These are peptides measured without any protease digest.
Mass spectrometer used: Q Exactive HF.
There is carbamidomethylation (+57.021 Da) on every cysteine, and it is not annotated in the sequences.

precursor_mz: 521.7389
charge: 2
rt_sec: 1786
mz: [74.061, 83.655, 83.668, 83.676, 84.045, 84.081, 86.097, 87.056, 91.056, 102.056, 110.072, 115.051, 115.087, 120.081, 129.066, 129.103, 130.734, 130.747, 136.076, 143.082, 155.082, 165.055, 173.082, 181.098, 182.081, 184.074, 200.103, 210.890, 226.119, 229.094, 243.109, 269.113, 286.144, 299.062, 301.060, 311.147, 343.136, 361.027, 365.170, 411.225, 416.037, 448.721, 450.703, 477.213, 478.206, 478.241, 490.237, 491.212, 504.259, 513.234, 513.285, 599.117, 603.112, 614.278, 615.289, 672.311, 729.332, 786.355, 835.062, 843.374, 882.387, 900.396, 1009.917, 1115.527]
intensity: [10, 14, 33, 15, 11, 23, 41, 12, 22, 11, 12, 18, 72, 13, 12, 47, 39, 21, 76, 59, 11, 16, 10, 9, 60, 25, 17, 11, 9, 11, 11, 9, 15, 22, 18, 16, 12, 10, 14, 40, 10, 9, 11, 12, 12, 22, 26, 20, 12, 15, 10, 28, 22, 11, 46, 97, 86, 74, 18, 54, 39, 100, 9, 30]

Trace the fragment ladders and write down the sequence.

Precursor m/z 521.7389 at 2+ works out to 1041.463 Da neutral mass.

y series (read from the C-terminus; start 19.018, water plus a proton):
y1 182.081: +163.063 = Y
y 615.289: +433.208 = a gap of unknown composition
y 672.311: +57.022 = G
y 729.332: +57.021 = G
y 786.355: +57.023 = G
y 843.374: +57.019 = G
y 900.396: +57.022 = G
Going from the last y ion to the whole peptide (MH+): 142.07 = possibly A + A

Beginning at a proton (1.007), read the b ions from the N-terminus:
b2 143.082: +142.075 = possibly A + A
b3 200.103: +57.021 = G

That gives <142.075>GGGGG<433.208>Y; these steps do not settle the rest.

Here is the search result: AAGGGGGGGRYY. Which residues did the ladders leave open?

AA weighs 142.074, for the gap of 142.075.
GGRY weighs 433.207, for the gap of 433.208.
The whole peptide comes to 1041.463 Da, against 1041.463 measured.

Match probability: 0.99
Labelled peaks: 900.40 = y10+, 672.31 = y6+, 729.33 = y7+, 136.08 = imm. Y, 786.36 = y8+, 115.09 = a2+, 182.08 = y1+, 143.08 = b2+, 843.37 = y9+, 615.29 = y5+, 115.05 = int(GG), 200.10 = b3+, 365.17 = y7++, 129.07 = int(AG), 87.06 = int(GG-CO), 243.11 = int(AGGG), 450.70 = y10++, 229.09 = int(GGGG)